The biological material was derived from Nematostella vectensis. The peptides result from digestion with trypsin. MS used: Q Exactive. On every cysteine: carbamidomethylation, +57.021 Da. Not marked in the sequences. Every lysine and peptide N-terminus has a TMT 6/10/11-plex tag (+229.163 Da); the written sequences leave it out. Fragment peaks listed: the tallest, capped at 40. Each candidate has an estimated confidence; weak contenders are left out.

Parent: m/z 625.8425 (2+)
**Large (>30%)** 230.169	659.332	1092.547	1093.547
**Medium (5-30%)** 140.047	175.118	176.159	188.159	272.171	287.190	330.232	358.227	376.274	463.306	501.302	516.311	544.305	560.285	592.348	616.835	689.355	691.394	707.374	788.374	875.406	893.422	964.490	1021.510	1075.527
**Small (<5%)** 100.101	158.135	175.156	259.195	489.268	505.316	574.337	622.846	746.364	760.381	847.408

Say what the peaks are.
y_1 = 376.274 | y_2 = 463.306 | y_3 = 592.348 | y_4 = 707.374 | y_6 = 964.490 | b_1 = 287.190 | b_2 = 358.227 | b_3 = 544.305 | b_4 = 659.332 | b_5 = 788.374 | b_6 = 875.406 | y_3-H2O = 574.337 | a_1 = 259.195 | a_2 = 330.232 | a_3 = 516.311 | a_5 = 760.381 | a_6 = 847.408 | precursor-H2O^2 = 616.835 | cleaved tag = 230.169

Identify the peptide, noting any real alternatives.
GAWDESK 99%

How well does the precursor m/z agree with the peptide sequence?
Theoretical m/z 625.8427; mass error -0.3 ppm.